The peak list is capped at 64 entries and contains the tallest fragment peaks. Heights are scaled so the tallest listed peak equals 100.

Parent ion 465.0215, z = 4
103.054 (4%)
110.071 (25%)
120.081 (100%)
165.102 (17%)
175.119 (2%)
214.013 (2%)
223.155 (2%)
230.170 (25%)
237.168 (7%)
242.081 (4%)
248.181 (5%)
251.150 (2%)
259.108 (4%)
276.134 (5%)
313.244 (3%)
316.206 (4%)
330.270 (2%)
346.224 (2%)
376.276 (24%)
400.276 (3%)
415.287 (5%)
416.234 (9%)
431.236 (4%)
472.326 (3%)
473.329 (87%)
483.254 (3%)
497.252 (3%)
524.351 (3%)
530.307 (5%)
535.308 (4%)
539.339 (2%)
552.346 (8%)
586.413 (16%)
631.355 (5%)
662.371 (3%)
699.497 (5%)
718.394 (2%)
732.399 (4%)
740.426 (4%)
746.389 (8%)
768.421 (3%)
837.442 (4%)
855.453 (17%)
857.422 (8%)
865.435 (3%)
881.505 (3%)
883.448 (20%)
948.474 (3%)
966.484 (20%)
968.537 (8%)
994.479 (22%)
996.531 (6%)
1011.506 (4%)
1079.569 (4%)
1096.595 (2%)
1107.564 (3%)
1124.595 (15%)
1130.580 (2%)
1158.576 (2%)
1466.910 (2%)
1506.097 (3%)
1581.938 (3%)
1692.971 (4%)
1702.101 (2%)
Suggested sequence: FQDTDGK[TMT6plex]HLLPK[TMT6plex] (near certain)
PTMs: a TMT 6/10/11-plex tag on K7 and a TMT 6/10/11-plex tag on K12
Molecular formula: C79[13C]8H139N19[15N]2O23
Calculated monoisotopic mass: 1856.0562 Da
Error: +0.4 ppm
Explained intensity: 57%
Cleavages seen: 6 of 11
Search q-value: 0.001
Species: Homo sapiens
Annotated peaks: {"110.071": "H immonium", "120.081": "F immonium", "223.155": "int(HL-CO)", "230.170": "whole tag", "237.168": "y2++", "251.150": "int(HL)", "259.108": "b2-NH3", "276.134": "b2", "376.276": "y1", "415.287": "int(GK[TMT6plex])", "473.329": "y2", "552.346": "int(GK[TMT6plex]H)", "586.413": "y3", "699.497": "y4", "732.399": "b11-H2O++", "1130.580": "a8", "1158.576": "b8", "1466.910": "y9", "1581.938": "y10", "1692.971": "y11-NH3"}

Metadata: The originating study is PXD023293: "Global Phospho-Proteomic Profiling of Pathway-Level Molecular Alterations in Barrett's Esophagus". The sample comes from Homo sapiens. Conditions of this sample: material: esophageal biopsy; multiplexed: Barrett's esophagus, paired adjacent normal and non-Barrett's control biopsies. The sample was digested using trypsin. Instrument of acquisition: Q Exactive HF-X. Fragment m/z values are singly charged equivalents where a charge could be assigned, and as recorded otherwise.